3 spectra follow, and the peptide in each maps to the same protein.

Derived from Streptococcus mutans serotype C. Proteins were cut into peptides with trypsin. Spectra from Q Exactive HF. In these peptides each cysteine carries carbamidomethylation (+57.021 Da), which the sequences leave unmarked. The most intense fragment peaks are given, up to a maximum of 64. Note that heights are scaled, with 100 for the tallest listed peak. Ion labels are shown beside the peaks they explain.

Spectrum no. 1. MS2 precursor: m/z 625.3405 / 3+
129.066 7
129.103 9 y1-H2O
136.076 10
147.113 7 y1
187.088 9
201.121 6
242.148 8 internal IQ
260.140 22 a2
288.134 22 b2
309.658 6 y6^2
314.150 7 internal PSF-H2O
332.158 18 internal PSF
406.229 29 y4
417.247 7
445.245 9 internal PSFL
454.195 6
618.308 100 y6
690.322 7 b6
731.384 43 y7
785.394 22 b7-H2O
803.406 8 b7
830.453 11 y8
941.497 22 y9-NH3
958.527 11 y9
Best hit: TWAPSFLIQVLPDGTTK
Estimated probability: 0.99

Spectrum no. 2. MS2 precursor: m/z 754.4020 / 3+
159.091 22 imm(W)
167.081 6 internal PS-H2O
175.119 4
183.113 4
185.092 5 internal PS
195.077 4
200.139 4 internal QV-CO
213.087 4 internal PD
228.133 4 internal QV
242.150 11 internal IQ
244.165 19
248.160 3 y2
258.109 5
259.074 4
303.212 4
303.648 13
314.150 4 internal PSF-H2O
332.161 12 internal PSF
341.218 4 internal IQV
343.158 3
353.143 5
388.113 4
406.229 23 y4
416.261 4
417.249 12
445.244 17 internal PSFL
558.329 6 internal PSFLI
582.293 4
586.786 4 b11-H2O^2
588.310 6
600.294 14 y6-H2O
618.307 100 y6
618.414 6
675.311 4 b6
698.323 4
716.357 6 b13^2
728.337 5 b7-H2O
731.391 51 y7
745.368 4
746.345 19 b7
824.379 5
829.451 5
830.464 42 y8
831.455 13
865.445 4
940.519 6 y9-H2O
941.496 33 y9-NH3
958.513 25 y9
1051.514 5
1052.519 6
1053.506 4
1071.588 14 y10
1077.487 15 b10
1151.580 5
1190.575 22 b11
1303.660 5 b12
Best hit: GKN(deam)STWAPSFLIQVLPDGTTK
Estimated probability: 0.90

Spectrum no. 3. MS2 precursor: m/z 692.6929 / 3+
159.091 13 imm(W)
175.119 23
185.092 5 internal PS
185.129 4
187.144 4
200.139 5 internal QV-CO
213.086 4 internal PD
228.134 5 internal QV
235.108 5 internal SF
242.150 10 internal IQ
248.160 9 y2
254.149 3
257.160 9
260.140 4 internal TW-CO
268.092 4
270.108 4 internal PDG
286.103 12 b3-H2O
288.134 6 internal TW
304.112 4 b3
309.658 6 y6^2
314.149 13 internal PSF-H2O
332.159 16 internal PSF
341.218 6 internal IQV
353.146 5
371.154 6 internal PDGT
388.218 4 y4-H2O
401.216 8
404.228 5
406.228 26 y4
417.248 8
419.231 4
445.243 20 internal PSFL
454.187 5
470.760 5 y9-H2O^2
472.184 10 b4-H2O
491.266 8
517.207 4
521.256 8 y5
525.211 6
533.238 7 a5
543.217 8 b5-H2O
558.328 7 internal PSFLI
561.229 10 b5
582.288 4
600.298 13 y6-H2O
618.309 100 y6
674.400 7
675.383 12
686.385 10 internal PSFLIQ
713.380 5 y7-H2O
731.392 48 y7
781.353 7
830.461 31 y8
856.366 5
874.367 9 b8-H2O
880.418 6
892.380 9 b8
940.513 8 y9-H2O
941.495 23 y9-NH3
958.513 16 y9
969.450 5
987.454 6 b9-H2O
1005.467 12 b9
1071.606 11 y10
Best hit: N(deam)STWAPSFLIQVLPDGTTK
Estimated probability: 0.98

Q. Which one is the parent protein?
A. Levansucrase (ftf, P11701).

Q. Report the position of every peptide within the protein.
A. GKNSTWAPSFLIQVLPDGTTK (605-625), NSTWAPSFLIQVLPDGTTK (607-625), TWAPSFLIQVLPDGTTK (609-625).

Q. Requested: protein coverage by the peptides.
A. The covered part amounts to 21 of 795 residues (3%).